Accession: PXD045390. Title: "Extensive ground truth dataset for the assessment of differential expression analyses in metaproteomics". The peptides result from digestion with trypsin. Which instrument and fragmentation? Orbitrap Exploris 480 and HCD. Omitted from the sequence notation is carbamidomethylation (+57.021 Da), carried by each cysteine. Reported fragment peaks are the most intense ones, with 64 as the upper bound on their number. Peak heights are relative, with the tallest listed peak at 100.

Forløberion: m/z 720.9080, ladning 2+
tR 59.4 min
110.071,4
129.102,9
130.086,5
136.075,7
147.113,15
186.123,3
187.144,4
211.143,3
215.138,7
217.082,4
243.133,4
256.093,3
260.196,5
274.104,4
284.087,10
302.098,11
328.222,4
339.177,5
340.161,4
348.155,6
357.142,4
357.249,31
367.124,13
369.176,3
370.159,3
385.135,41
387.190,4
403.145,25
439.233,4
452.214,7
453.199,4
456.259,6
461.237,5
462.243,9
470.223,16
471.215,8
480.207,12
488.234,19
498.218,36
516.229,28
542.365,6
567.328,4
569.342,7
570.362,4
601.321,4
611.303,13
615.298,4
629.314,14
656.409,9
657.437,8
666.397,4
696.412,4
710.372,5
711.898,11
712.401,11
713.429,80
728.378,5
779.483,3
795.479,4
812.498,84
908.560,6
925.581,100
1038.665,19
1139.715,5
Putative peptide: EGDTIIVGNGKPIK
Posterior probability: 99%
Lower-ranked matches: n/a
PTMs: none
Molecular formula: C63H109N17O21
Calculated mass: 1439.7984 Da
Matched intensity: 80%
Bond coverage: 10 of 13
Observed mass: 1439.801 Da
Stretches of unproven order: E1-D3, G10-K11
Assignments:
y1 147.113
y2 260.196
y3 357.249
y5 542.365
y6 656.409
y7 713.429
y8 812.498
y9 925.581
y10 1038.665
y11 1139.715
y11++ 570.362
b3 302.098
b4 403.145
b5 516.229
b6 629.314
b7 728.378
y1-H2O 129.102
y1-NH3 130.086
y8-NH3 795.479
y9-NH3 908.560
b3-H2O 284.087
b4-H2O 385.135
b5-H2O 498.218
b6-H2O 611.303
b7-H2O 710.372
a3 274.104
a5 488.234
a6 601.321
precursor-H2O++ 711.898
int GK 186.123
int TI-CO 187.144
int PI 211.143
int TI 215.138
int DT 217.082
int TII 328.222
int GDTI 387.190
precursor-H2O++ M+1 712.401